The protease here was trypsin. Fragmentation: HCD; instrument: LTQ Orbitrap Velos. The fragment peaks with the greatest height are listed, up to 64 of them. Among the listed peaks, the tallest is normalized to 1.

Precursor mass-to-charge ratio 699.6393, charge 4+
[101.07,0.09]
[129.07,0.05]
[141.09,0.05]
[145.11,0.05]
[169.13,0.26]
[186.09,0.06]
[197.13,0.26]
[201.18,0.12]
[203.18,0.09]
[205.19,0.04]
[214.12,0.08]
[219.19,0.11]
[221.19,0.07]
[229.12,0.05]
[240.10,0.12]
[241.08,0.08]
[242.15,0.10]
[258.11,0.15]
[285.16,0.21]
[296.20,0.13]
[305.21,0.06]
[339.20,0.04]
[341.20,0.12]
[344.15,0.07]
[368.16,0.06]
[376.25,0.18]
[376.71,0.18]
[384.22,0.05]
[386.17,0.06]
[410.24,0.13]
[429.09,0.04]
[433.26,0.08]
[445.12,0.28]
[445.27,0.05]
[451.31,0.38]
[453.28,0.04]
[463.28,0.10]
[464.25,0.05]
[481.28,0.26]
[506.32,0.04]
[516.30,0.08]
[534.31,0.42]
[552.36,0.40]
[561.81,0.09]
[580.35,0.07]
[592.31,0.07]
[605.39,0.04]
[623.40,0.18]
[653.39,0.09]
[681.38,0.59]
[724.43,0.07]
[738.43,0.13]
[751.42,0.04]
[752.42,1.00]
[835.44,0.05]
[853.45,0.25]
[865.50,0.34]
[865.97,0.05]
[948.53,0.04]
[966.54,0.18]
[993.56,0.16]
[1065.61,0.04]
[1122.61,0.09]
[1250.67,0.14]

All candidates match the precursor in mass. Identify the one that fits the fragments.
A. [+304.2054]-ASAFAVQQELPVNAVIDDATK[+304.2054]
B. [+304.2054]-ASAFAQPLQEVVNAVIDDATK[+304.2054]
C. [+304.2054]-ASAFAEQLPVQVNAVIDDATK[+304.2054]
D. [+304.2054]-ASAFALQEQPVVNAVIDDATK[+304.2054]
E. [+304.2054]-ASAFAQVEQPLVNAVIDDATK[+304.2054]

Option D.

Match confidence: 99%
Fragment ions: imm(Q) 101.07 | PV-CO internal 169.13 | NA internal 186.09 | PV internal 197.13 | VN internal 214.12 | ID internal 229.12 | QE-H2O internal 240.10 | LQ internal 242.15 | QE internal 258.11 | VNA internal 285.16 | PVV internal 296.20 | intact tag 305.21 | IDD internal 344.15 | QEQ-H2O internal 368.16 | b1 376.25 | VVNA internal 384.22 | QEQ internal 386.17 | PVVN internal 410.24 | b2-H2O 445.27 | y1 451.31 | b2 463.28 | PVVNA internal 481.28 | a3 506.32 | b3-H2O 516.30 | b3 534.31 | y2 552.36 | PVVNAV internal 580.35 | y3-H2O 605.39 | y3 623.40 | a4 653.39 | b4 681.38 | a5 724.43 | y4 738.43 | b5 752.42 | y5-H2O 835.44 | y5 853.45 | b6 865.50 | y6-H2O 948.53 | y6 966.54 | b7 993.56 | y7 1065.61 | b8 1122.61 | b9 1250.67